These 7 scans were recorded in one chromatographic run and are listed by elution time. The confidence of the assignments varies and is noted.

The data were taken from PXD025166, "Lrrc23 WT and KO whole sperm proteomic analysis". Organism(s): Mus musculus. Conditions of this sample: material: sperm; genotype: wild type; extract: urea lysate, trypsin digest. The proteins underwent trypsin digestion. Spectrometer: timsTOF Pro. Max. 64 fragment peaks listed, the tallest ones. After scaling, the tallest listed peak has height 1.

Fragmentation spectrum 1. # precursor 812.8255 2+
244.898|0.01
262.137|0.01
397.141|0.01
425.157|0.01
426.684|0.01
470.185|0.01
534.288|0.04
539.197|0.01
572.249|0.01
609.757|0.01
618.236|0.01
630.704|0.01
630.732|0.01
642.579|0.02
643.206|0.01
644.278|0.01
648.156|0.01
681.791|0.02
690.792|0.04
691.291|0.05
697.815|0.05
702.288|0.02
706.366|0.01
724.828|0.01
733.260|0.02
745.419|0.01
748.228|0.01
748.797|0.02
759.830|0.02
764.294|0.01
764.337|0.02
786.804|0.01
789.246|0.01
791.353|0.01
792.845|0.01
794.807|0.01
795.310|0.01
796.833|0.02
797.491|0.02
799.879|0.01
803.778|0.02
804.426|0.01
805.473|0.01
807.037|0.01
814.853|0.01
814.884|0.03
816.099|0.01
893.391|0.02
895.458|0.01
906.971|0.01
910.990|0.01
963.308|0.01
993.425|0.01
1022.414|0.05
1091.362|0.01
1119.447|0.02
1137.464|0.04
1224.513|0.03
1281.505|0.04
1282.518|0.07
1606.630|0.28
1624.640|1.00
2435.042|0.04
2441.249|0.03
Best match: EDVGSDEEDDSGKDK [fairly high]
Share of listed intensity explained: 56%
Ion assignments:
244.898|0.01 "n/a"
262.137|0.01 "y2"
397.141|0.01 "n/a"
425.157|0.01 "n/a"
426.684|0.01 "n/a"
470.185|0.01 "b5-H2O"
534.288|0.04 "y5"
539.197|0.01 "n/a"
572.249|0.01 "n/a"
609.757|0.01 "n/a"
618.236|0.01 "n/a"
630.704|0.01 "n/a"
630.732|0.01 "n/a"
642.579|0.02 "n/a"
643.206|0.01 "n/a"
644.278|0.01 "n/a"
648.156|0.01 "n/a"
681.791|0.02 "y13-H2O++"
690.792|0.04 "y13++"
691.291|0.05 "y13++ M+1"
697.815|0.05 "n/a"
702.288|0.02 "n/a"
706.366|0.01 "n/a"
724.828|0.01 "n/a"
733.260|0.02 "n/a"
745.419|0.01 "n/a"
748.228|0.01 "n/a"
748.797|0.02 "n/a"
759.830|0.02 "n/a"
764.294|0.01 "n/a"
764.337|0.02 "y7"
786.804|0.01 "n/a"
789.246|0.01 "n/a"
791.353|0.01 "n/a"
792.845|0.01 "n/a"
794.807|0.01 "n/a"
795.310|0.01 "n/a"
796.833|0.02 "n/a"
797.491|0.02 "n/a"
799.879|0.01 "n/a"
803.778|0.02 "n/a"
804.426|0.01 "n/a"
805.473|0.01 "n/a"
807.037|0.01 "n/a"
814.853|0.01 "n/a"
814.884|0.03 "n/a"
816.099|0.01 "n/a"
893.391|0.02 "y8"
895.458|0.01 "n/a"
906.971|0.01 "n/a"
910.990|0.01 "n/a"
963.308|0.01 "n/a"
993.425|0.01 "n/a"
1022.414|0.05 "y9"
1091.362|0.01 "b10"
1119.447|0.02 "y10-H2O"
1137.464|0.04 "y10"
1224.513|0.03 "n/a"
1281.505|0.04 "y12"
1282.518|0.07 "n/a"
1606.630|0.28 "n/a"
1624.640|1.00 "p"
2435.042|0.04 "n/a"
2441.249|0.03 "n/a"

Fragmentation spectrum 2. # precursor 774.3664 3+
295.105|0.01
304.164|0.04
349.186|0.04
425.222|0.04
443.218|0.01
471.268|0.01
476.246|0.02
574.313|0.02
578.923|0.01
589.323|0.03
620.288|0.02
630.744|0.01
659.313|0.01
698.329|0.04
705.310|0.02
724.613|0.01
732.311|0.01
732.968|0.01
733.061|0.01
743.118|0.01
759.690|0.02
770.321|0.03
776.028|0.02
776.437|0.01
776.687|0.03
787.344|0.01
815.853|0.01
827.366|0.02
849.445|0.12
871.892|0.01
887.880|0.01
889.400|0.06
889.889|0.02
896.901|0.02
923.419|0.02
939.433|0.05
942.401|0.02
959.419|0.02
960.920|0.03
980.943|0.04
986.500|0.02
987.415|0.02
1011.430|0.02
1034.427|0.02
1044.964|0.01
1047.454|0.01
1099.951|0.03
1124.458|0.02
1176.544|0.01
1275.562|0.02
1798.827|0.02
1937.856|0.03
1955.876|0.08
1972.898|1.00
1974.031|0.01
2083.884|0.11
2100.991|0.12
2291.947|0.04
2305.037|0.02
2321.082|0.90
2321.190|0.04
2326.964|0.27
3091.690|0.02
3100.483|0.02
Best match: (cam)-YKPVC(cam)NQVEC(cam)HPYLNQSK [very low]
Ion assignments:
295.105|0.01 "n/a"
304.164|0.04 "n/a"
349.186|0.04 "b2"
425.222|0.04 "y7++"
443.218|0.01 "n/a"
471.268|0.01 "n/a"
476.246|0.02 "y4"
574.313|0.02 "n/a"
578.923|0.01 "n/a"
589.323|0.03 "y5"
620.288|0.02 "n/a"
630.744|0.01 "n/a"
659.313|0.01 "n/a"
698.329|0.04 "internal PVC(cam)NQV"
705.310|0.02 "n/a"
724.613|0.01 "n/a"
732.311|0.01 "n/a"
732.968|0.01 "n/a"
733.061|0.01 "n/a"
743.118|0.01 "n/a"
759.690|0.02 "n/a"
770.321|0.03 "n/a"
776.028|0.02 "n/a"
776.437|0.01 "n/a"
776.687|0.03 "n/a"
787.344|0.01 "n/a"
815.853|0.01 "n/a"
827.366|0.02 "n/a"
849.445|0.12 "y7"
871.892|0.01 "n/a"
887.880|0.01 "n/a"
889.400|0.06 "n/a"
889.889|0.02 "n/a"
896.901|0.02 "n/a"
923.419|0.02 "b14++"
939.433|0.05 "n/a"
942.401|0.02 "n/a"
959.419|0.02 "n/a"
960.920|0.03 "n/a"
980.943|0.04 "n/a"
986.500|0.02 "y8"
987.415|0.02 "n/a"
1011.430|0.02 "n/a"
1034.427|0.02 "n/a"
1044.964|0.01 "n/a"
1047.454|0.01 "n/a"
1099.951|0.03 "n/a"
1124.458|0.02 "n/a"
1176.544|0.01 "n/a"
1275.562|0.02 "y10"
1798.827|0.02 "n/a"
1937.856|0.03 "n/a"
1955.876|0.08 "y16-NH3"
1972.898|1.00 "y16"
1974.031|0.01 "n/a"
2083.884|0.11 "n/a"
2100.991|0.12 "y17"
2291.947|0.04 "n/a"
2305.037|0.02 "n/a"
2321.082|0.90 "p"
2321.190|0.04 "n/a"
2326.964|0.27 "n/a"
3091.690|0.02 "n/a"
3100.483|0.02 "n/a"

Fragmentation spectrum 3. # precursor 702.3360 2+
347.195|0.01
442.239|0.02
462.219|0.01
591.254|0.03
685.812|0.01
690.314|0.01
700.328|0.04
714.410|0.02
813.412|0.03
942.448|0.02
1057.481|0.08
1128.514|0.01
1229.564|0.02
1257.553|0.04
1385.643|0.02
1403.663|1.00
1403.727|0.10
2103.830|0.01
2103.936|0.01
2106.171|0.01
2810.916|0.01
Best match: (cam)-RLDEELEDAEK [low] or RLD(cam)EELEDAEK [very low]
Ion assignments for the leading candidate:
347.195|0.01 "y3"
442.239|0.02 "b3"
462.219|0.01 "y4"
591.254|0.03 "y5"
685.812|0.01 "n/a"
690.314|0.01 "n/a"
700.328|0.04 "b5"
714.410|0.02 "n/a"
813.412|0.03 "b6"
942.448|0.02 "b7"
1057.481|0.08 "b8"
1128.514|0.01 "b9"
1229.564|0.02 "a10"
1257.553|0.04 "b10"
1385.643|0.02 "n/a"
1403.663|1.00 "p"
1403.727|0.10 "n/a"
2103.830|0.01 "n/a"
2103.936|0.01 "n/a"
2106.171|0.01 "n/a"
2810.916|0.01 "n/a"

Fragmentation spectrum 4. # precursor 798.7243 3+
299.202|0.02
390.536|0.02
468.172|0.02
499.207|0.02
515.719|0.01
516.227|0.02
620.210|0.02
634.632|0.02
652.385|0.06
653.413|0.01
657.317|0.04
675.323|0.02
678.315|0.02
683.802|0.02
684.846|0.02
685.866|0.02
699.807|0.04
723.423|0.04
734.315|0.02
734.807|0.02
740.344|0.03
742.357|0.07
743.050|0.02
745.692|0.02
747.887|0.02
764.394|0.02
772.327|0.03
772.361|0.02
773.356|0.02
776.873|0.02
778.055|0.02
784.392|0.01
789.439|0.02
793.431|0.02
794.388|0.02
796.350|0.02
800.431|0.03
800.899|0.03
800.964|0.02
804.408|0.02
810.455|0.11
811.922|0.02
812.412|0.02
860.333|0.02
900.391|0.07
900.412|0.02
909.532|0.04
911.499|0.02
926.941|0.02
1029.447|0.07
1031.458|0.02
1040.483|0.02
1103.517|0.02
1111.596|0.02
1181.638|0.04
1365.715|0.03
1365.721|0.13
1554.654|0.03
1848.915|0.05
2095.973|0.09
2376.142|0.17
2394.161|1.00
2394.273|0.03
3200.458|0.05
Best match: (cam)-LKDDQDGAEPSANSVSAHNLLR [low] or LK(cam)DDQDGAEPSANSVSAHNLLR [very low]
Ion assignments for the leading candidate:
299.202|0.02 "b2"
390.536|0.02 "n/a"
468.172|0.02 "n/a"
499.207|0.02 "n/a"
515.719|0.01 "n/a"
516.227|0.02 "n/a"
620.210|0.02 "n/a"
634.632|0.02 "n/a"
652.385|0.06 "y5"
653.413|0.01 "n/a"
657.317|0.04 "b5"
675.323|0.02 "n/a"
678.315|0.02 "n/a"
683.802|0.02 "n/a"
684.846|0.02 "n/a"
685.866|0.02 "n/a"
699.807|0.04 "b13++"
723.423|0.04 "y6"
734.315|0.02 "b14-H2O++"
734.807|0.02 "b14-NH3++"
740.344|0.03 "n/a"
742.357|0.07 "n/a"
743.050|0.02 "n/a"
745.692|0.02 "n/a"
747.887|0.02 "y14++"
764.394|0.02 "n/a"
772.327|0.03 "n/a"
772.361|0.02 "b6"
773.356|0.02 "n/a"
776.873|0.02 "n/a"
778.055|0.02 "n/a"
784.392|0.01 "n/a"
789.439|0.02 "n/a"
793.431|0.02 "y7-NH3"
794.388|0.02 "n/a"
796.350|0.02 "n/a"
800.431|0.03 "n/a"
800.899|0.03 "n/a"
800.964|0.02 "n/a"
804.408|0.02 "n/a"
810.455|0.11 "y7"
811.922|0.02 "y16++"
812.412|0.02 "n/a"
860.333|0.02 "n/a"
900.391|0.07 "n/a"
900.412|0.02 "b8"
909.532|0.04 "y8"
911.499|0.02 "n/a"
926.941|0.02 "n/a"
1029.447|0.07 "b9"
1031.458|0.02 "n/a"
1040.483|0.02 "n/a"
1103.517|0.02 "y21-H2O++"
1111.596|0.02 "n/a"
1181.638|0.04 "y11"
1365.715|0.03 "n/a"
1365.721|0.13 "y13"
1554.654|0.03 "n/a"
1848.915|0.05 "y18-NH3"
2095.973|0.09 "y20"
2376.142|0.17 "n/a"
2394.161|1.00 "p"
2394.273|0.03 "n/a"
3200.458|0.05 "n/a"

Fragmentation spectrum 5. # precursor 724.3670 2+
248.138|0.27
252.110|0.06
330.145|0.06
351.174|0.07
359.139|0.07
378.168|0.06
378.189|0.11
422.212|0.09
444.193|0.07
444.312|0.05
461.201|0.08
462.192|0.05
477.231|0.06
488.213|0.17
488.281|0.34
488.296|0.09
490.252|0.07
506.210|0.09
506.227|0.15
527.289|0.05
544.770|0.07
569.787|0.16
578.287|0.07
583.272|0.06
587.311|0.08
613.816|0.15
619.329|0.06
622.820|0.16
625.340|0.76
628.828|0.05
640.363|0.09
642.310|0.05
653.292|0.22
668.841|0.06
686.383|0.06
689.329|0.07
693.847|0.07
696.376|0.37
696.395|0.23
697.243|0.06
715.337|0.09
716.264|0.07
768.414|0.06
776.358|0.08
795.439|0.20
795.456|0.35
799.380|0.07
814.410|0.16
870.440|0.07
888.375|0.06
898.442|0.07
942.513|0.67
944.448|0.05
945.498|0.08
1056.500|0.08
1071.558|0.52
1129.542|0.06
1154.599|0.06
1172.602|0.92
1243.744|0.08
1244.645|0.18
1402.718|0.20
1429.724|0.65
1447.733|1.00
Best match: (cam)-FATEFVAHGGVQK [medium]
Ion assignments:
248.138|0.27 "a2"
252.110|0.06 "internal HGG"
330.145|0.06 "n/a"
351.174|0.07 "internal HGGV"
359.139|0.07 "n/a"
378.168|0.06 "internal TEF"
378.189|0.11 "n/a"
422.212|0.09 "n/a"
444.193|0.07 "n/a"
444.312|0.05 "n/a"
461.201|0.08 "n/a"
462.192|0.05 "n/a"
477.231|0.06 "internal TEFV"
488.213|0.17 "b4-H2O"
488.281|0.34 "y5"
488.296|0.09 "n/a"
490.252|0.07 "n/a"
506.210|0.09 "n/a"
506.227|0.15 "b4"
527.289|0.05 "n/a"
544.770|0.07 "n/a"
569.787|0.16 "n/a"
578.287|0.07 "n/a"
583.272|0.06 "n/a"
587.311|0.08 "n/a"
613.816|0.15 "y12-NH3++"
619.329|0.06 "n/a"
622.820|0.16 "n/a"
625.340|0.76 "y6"
628.828|0.05 "n/a"
640.363|0.09 "n/a"
642.310|0.05 "b12-H2O++"
653.292|0.22 "b5"
668.841|0.06 "n/a"
686.383|0.06 "n/a"
689.329|0.07 "n/a"
693.847|0.07 "n/a"
696.376|0.37 "y7"
696.395|0.23 "n/a"
697.243|0.06 "n/a"
715.337|0.09 "n/a"
716.264|0.07 "n/a"
768.414|0.06 "n/a"
776.358|0.08 "n/a"
795.439|0.20 "y8"
795.456|0.35 "n/a"
799.380|0.07 "n/a"
814.410|0.16 "n/a"
870.440|0.07 "n/a"
888.375|0.06 "n/a"
898.442|0.07 "n/a"
942.513|0.67 "y9"
944.448|0.05 "n/a"
945.498|0.08 "n/a"
1056.500|0.08 "n/a"
1071.558|0.52 "y10"
1129.542|0.06 "n/a"
1154.599|0.06 "y11-H2O"
1172.602|0.92 "y11"
1243.744|0.08 "n/a"
1244.645|0.18 "n/a"
1402.718|0.20 "n/a"
1429.724|0.65 "n/a"
1447.733|1.00 "p"

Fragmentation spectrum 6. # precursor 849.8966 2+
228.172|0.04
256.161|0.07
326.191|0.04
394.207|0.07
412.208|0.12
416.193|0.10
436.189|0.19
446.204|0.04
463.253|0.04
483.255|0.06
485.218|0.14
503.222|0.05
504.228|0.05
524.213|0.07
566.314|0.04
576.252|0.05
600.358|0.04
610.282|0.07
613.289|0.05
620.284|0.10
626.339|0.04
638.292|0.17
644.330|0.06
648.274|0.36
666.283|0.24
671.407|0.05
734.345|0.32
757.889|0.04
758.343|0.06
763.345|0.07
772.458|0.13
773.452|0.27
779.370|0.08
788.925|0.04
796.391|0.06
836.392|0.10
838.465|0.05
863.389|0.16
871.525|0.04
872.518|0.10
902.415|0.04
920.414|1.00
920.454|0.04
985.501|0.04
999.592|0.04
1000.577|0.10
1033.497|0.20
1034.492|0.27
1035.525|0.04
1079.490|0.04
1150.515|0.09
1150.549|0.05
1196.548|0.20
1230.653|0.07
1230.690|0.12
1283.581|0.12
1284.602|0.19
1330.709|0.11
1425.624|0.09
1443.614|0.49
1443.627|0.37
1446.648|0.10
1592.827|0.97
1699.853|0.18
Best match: (cam)-VVC(cam)SYLGENALC(cam)EK [medium]
Ion assignments:
228.172|0.04 "a2"
256.161|0.07 "b2"
326.191|0.04 "n/a"
394.207|0.07 "n/a"
412.208|0.12 "n/a"
416.193|0.10 "b3"
436.189|0.19 "y3"
446.204|0.04 "n/a"
463.253|0.04 "n/a"
483.255|0.06 "n/a"
485.218|0.14 "b4-H2O"
503.222|0.05 "b4"
504.228|0.05 "n/a"
524.213|0.07 "internal C(cam)SYL"
566.314|0.04 "n/a"
576.252|0.05 "n/a"
600.358|0.04 "n/a"
610.282|0.07 "n/a"
613.289|0.05 "n/a"
620.284|0.10 "n/a"
626.339|0.04 "n/a"
638.292|0.17 "a5"
644.330|0.06 "n/a"
648.274|0.36 "b5-H2O"
666.283|0.24 "b5"
671.407|0.05 "n/a"
734.345|0.32 "y6"
757.889|0.04 "n/a"
758.343|0.06 "n/a"
763.345|0.07 "y13-NH3++"
772.458|0.13 "n/a"
773.452|0.27 "n/a"
779.370|0.08 "b6"
788.925|0.04 "n/a"
796.391|0.06 "n/a"
836.392|0.10 "b7"
838.465|0.05 "n/a"
863.389|0.16 "y7"
871.525|0.04 "n/a"
872.518|0.10 "n/a"
902.415|0.04 "y8-H2O"
920.414|1.00 "y8"
920.454|0.04 "n/a"
985.501|0.04 "n/a"
999.592|0.04 "n/a"
1000.577|0.10 "n/a"
1033.497|0.20 "y9"
1034.492|0.27 "n/a"
1035.525|0.04 "n/a"
1079.490|0.04 "b9"
1150.515|0.09 "b10"
1150.549|0.05 "n/a"
1196.548|0.20 "y10"
1230.653|0.07 "n/a"
1230.690|0.12 "n/a"
1283.581|0.12 "y11"
1284.602|0.19 "n/a"
1330.709|0.11 "n/a"
1425.624|0.09 "y12-H2O"
1443.614|0.49 "n/a"
1443.627|0.37 "y12"
1446.648|0.10 "n/a"
1592.827|0.97 "n/a"
1699.853|0.18 "n/a"

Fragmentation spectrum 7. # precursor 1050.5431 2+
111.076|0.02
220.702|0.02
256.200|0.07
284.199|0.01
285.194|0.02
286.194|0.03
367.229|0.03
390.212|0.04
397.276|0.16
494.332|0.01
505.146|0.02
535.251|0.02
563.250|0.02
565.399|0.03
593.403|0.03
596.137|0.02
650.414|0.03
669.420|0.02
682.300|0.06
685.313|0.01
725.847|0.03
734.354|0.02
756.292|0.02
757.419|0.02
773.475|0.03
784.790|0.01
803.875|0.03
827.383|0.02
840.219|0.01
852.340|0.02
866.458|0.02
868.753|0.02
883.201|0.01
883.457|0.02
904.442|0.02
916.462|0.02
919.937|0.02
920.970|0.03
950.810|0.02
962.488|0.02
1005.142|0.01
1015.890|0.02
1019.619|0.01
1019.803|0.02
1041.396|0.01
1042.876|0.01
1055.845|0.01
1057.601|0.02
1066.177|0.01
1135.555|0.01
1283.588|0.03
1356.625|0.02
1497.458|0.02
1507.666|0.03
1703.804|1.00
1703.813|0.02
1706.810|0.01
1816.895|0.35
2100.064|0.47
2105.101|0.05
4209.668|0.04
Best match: (cam)-LILPVGPAGGNQMLEQYDK [low]
Ion assignments:
111.076|0.02 "n/a"
220.702|0.02 "n/a"
256.200|0.07 "a2"
284.199|0.01 "b2"
285.194|0.02 "n/a"
286.194|0.03 "n/a"
367.229|0.03 "n/a"
390.212|0.04 "n/a"
397.276|0.16 "b3"
494.332|0.01 "b4"
505.146|0.02 "n/a"
535.251|0.02 "y4-H2O"
563.250|0.02 "n/a"
565.399|0.03 "n/a"
593.403|0.03 "b5"
596.137|0.02 "n/a"
650.414|0.03 "b6"
669.420|0.02 "n/a"
682.300|0.06 "y5"
685.313|0.01 "n/a"
725.847|0.03 "y13++"
734.354|0.02 "n/a"
756.292|0.02 "n/a"
757.419|0.02 "n/a"
773.475|0.03 "n/a"
784.790|0.01 "n/a"
803.875|0.03 "y15++"
827.383|0.02 "n/a"
840.219|0.01 "n/a"
852.340|0.02 "n/a"
866.458|0.02 "n/a"
868.753|0.02 "n/a"
883.201|0.01 "n/a"
883.457|0.02 "n/a"
904.442|0.02 "n/a"
916.462|0.02 "n/a"
919.937|0.02 "n/a"
920.970|0.03 "n/a"
950.810|0.02 "n/a"
962.488|0.02 "n/a"
1005.142|0.01 "n/a"
1015.890|0.02 "n/a"
1019.619|0.01 "n/a"
1019.803|0.02 "n/a"
1041.396|0.01 "n/a"
1042.876|0.01 "n/a"
1055.845|0.01 "n/a"
1057.601|0.02 "n/a"
1066.177|0.01 "n/a"
1135.555|0.01 "n/a"
1283.588|0.03 "n/a"
1356.625|0.02 "n/a"
1497.458|0.02 "n/a"
1507.666|0.03 "y14"
1703.804|1.00 "y16"
1703.813|0.02 "n/a"
1706.810|0.01 "n/a"
1816.895|0.35 "y17"
2100.064|0.47 "p"
2105.101|0.05 "n/a"
4209.668|0.04 "n/a"